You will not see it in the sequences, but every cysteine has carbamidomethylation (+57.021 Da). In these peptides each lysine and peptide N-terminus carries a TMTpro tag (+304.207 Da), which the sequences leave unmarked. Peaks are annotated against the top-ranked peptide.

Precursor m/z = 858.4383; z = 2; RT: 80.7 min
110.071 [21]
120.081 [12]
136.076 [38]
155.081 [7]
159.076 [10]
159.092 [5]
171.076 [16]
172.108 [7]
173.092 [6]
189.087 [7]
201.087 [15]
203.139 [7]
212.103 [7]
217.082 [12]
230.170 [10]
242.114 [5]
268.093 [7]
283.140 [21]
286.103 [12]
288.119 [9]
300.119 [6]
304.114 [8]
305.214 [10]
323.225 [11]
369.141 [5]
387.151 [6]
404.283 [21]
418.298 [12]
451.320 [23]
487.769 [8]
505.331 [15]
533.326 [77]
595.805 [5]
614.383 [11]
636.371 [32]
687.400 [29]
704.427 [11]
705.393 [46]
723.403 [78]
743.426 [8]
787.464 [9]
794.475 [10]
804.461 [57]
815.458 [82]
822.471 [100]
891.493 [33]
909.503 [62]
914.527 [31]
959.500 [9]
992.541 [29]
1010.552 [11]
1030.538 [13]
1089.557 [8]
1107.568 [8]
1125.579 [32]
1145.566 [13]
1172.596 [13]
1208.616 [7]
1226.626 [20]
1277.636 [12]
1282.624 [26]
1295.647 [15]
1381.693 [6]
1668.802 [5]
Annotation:
- y2, 203.14
- b1, 404.28
- b2, 505.33
- b3, 636.37
- b4, 723.40
- b5, 822.47
- b6, 909.50
- b7, 1010.55
- b8, 1125.58
- b9, 1226.63
- b4-H2O, 705.39
- b5-H2O, 804.46
- b6-H2O, 891.49
- b7-H2O, 992.54
- b8-H2O, 1107.57
- b9-H2O, 1208.62
- b10-H2O, 1295.65
- a5, 794.48
- SA internal, 159.08
- ST-H2O internal, 171.08
- AE-CO internal, 173.09
- ST internal, 189.09
- AE internal, 201.09
- TD internal, 217.08
- STD-H2O internal, 286.10
- SAE internal, 288.12
- STD internal, 304.11
- whole tag, 305.21
Hits:
* VTMSVSTDTSAEAL, probability 0.99
PTMs: only the fixed ones; Calculated mass: 1714.8620 Da; Error: +0.0 ppm; Bond coverage: 10 of 13; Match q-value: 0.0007; Measured neutral mass: 1714.862 Da

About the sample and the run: The sample was sourced from Rattus norvegicus. Sample conditions: material: hippocampus; time: young adult (8 weeks old at start); tmt mix: ethanol gavage and water gavage rats; fraction: 19. The sample was digested using trypsin. Instrument: Q Exactive HF.